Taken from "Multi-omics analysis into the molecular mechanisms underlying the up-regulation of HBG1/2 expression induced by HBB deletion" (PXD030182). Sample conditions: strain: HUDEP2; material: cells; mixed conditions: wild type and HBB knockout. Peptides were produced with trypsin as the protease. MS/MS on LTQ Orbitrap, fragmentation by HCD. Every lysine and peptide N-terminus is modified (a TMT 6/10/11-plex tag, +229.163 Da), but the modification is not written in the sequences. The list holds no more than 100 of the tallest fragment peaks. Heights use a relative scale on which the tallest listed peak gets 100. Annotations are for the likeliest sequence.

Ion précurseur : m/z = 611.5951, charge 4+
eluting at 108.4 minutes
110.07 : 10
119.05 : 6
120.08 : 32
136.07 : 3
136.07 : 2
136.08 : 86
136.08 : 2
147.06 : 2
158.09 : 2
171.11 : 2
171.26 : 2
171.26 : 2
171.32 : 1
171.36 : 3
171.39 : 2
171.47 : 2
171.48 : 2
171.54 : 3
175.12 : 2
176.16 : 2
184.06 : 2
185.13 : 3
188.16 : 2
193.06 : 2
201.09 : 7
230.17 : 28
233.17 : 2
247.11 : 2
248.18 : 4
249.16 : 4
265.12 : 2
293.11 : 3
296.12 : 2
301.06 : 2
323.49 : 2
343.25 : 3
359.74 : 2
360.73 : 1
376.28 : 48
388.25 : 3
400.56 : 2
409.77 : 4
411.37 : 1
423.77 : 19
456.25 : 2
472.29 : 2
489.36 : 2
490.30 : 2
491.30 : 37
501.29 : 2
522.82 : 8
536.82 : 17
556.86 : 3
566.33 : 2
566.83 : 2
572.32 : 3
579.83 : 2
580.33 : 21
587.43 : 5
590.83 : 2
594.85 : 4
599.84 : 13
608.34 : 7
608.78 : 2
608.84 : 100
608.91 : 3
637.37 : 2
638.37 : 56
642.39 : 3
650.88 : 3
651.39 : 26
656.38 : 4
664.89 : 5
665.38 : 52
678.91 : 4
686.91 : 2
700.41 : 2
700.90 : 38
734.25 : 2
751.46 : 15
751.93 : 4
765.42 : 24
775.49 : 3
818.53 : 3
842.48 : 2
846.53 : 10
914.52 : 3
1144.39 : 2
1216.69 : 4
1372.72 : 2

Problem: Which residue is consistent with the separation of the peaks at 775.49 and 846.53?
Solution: The gap comes to 71.04. The residue that fits is alanine (A), residue mass 71.04.

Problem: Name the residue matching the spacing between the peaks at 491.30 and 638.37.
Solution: Taking the difference yields 147.07, in agreement with phenylalanine (F), residue mass 147.07.

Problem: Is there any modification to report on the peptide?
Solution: No.

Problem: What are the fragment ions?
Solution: F immonium = 120.08, Y immonium = 136.08, GL internal = 171.11, LA internal = 185.13, AE internal = 201.09, cleaved tag = 230.17, EY-CO internal = 265.12, EY internal = 293.11, b2++ = 359.74, y1 = 376.28, b3++ = 388.25, b4++ = 423.77, b5++ = 472.29, y2 = 491.30, b6++ = 536.82, b7++ = 580.33, b1 = 587.43, b8-H2O++ = 599.84, b8++ = 608.84, y3 = 638.37, b9-H2O++ = 656.38, b9++ = 665.38, b10++ = 700.90, y4 = 751.46, b11++ = 765.42, b3 = 775.49, a4 = 818.53, b4 = 846.53, y5 = 914.52, b8 = 1216.69

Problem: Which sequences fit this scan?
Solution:
  KMGAPESGLAEYLFDK | 99%

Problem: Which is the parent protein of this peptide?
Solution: Ferritin heavy chain (FTH1, P02794), residues 158 to 173.

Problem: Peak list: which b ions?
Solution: b1, b2, b3, b4, b5, b6, b7, b8, b9, b10 and b11.